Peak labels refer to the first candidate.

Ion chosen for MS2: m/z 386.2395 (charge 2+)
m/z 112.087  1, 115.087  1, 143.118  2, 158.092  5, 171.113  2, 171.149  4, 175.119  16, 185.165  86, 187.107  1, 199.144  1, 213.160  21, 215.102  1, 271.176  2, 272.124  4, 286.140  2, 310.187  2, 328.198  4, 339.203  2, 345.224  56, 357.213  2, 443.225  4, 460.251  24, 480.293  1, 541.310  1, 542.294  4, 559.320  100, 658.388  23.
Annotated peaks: imm(R-NH3) 112.087, internal GL-CO 143.118, y1-NH3 158.092, internal GL 171.113, internal VV-CO 171.149, y1 175.119, a2 185.165, internal VD-CO 187.107, internal VV 199.144, b2 213.160, internal VD 215.102, y2-NH3 271.176, internal VDG 272.124, internal DGL 286.140, y3-NH3 328.198, y3 345.224, y4-NH3 443.225, y4 460.251, y5-H2O 541.310, y5-NH3 542.294, y5 559.320, y6 658.388
Sequence: LVVDGLR (0.99)
Elemental formula: C34H62N10O10
Calculated mass: 770.4650 Da
Mass error: -0.8 ppm
Explained intensity: 98%
Bond coverage: 5 of 6
Measured neutral mass: 770.464 Da

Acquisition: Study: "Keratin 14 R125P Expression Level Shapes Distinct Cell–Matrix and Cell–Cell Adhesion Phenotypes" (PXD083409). The sample originates from Homo sapiens. The sample: material: integrin adhesion complexes from keratinocytes; time: 72 h culture; extract: DTBP-crosslinked integrin adhesion complex isolation, in-gel trypsin digestion. Protein digestion was performed with trypsin. Acquisition was done on Q Exactive HF.